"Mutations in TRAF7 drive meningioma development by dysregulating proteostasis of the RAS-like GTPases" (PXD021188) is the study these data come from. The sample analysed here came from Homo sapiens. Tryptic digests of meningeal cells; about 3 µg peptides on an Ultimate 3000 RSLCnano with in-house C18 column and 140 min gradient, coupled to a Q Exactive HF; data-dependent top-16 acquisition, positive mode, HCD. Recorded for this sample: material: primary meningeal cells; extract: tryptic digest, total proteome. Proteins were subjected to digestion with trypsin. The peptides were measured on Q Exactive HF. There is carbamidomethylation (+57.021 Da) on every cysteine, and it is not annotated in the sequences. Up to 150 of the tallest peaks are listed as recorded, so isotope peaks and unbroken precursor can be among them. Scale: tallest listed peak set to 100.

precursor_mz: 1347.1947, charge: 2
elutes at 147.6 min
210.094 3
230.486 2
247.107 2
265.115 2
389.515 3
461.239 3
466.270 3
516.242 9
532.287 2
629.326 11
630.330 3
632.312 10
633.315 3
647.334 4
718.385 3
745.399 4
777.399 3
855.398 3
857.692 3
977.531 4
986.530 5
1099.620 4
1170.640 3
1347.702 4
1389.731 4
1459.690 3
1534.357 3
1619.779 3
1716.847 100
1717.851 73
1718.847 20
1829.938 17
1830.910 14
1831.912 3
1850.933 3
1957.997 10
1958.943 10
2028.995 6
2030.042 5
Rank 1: SVTYTLAQLPCASMALQILWEAAR
Estimated probability: 0.90
Could also be: none in contention
Molecular formula: C120H193N31O35S2 | Calculated mass: 2692.3717 Da | Cleavages seen: 10 of 23 | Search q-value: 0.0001 | Species: Homo sapiens | Precursor neutral mass: 2692.375 Da | Order taken from the database: S1-L6, C11-M14, Q17-I18, W20-R24
Fragment ions: 632.31 -> y5, 745.40 -> y6, 986.53 -> y8, 1099.62 -> y9, 1170.64 -> y10, 1619.78 -> y14, 1716.85 -> y15, 1829.94 -> y16, 1958.00 -> y17, 2029.00 -> y18, 977.53 -> b9, 647.33 -> b6-H2O, 718.39 -> b7-H2O, 247.11 -> int TY-H2O, 265.12 -> int TY, 633.32 -> y5 isotope, 1717.85 -> y15 isotope, 1718.85 -> y15 2nd isotope